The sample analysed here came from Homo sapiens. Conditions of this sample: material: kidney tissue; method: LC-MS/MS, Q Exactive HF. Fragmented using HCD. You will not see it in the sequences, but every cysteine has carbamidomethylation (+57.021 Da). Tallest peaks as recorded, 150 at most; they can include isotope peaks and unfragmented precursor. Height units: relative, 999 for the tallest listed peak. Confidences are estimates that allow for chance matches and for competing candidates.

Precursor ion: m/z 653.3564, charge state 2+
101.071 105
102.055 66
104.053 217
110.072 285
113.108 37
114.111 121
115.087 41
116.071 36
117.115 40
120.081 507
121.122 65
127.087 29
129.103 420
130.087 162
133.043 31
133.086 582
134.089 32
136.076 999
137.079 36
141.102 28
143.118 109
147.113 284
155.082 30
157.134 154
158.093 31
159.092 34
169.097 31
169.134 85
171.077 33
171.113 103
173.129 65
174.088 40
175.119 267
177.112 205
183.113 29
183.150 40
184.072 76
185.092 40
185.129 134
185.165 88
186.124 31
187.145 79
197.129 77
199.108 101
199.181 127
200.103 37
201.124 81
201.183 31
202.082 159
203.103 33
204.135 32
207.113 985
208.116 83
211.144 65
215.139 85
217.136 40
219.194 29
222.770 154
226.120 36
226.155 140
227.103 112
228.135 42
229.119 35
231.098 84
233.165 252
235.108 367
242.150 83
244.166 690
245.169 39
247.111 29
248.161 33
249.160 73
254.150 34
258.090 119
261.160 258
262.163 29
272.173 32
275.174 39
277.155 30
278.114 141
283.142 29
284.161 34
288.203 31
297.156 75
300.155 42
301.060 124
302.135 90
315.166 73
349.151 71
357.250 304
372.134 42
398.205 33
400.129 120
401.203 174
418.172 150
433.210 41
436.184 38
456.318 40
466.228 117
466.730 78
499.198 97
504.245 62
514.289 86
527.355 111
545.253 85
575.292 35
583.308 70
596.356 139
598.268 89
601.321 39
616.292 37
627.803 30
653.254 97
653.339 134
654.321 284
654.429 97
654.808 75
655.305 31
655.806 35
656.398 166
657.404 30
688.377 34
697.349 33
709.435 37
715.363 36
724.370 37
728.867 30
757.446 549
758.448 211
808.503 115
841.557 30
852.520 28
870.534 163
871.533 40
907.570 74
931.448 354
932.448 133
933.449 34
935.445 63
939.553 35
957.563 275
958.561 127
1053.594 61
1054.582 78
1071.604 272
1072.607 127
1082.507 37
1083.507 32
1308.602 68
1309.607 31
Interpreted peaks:
m/z 102.055: imm E
m/z 129.103: y1-H2O
m/z 130.087: y1-NH3
m/z 136.076: imm Y
m/z 137.079: imm Y 13C
m/z 143.118: int(AV-CO)
m/z 147.113: y1
m/z 171.113: int(AV)
m/z 173.129: int(SL-CO)
m/z 174.088: int(NS-CO)
m/z 183.113: int(SL-H2O)
m/z 183.150: int(LP-CO)
m/z 184.072: int(NS-H2O)
m/z 187.145: int(LT-CO)
m/z 197.129: int(LT-H2O)
m/z 201.124: int(SL)
m/z 202.082: int(NS)
m/z 203.103: int(TE-CO)
m/z 207.113: a2
m/z 208.116: a2 13C
m/z 211.144: int(LP)
m/z 215.139: int(LT)
m/z 226.155: y2-H2O
m/z 231.098: int(TE)
m/z 235.108: b2
m/z 244.166: y2
m/z 245.169: y2 13C
m/z 278.114: int(YN)
m/z 297.156: int(NSL-H2O)
m/z 300.155: int(EAV)
m/z 302.135: int(TEA)
m/z 315.166: int(NSL)
m/z 349.151: b3
m/z 357.250: y3
m/z 401.203: int(TEAV)
m/z 418.172: b4-H2O
m/z 436.184: b4
m/z 456.318: y4
m/z 527.355: y5
m/z 656.398: y6
m/z 657.404: y6 13C
m/z 757.446: y7
m/z 758.448: y7 13C
m/z 852.520: y8-H2O
m/z 870.534: y8
m/z 871.533: y8 13C
m/z 931.448: b9-H2O
m/z 932.448: b9-H2O 13C
m/z 933.449: b9-H2O 13C2
m/z 939.553: y9-H2O
m/z 957.563: y9
m/z 958.561: y9 13C
m/z 1053.594: y10-H2O
m/z 1054.582: y10-NH3
m/z 1071.604: y10
m/z 1072.607: y10 13C
Top candidate: AYNSLTEAVLPK [confident]
Modifications: none
Molecular formula: C59H96N14O19
Monoisotopic mass: 1304.6976 Da
Intensity explained: 54%
Order not shown by the fragments: A1-Y2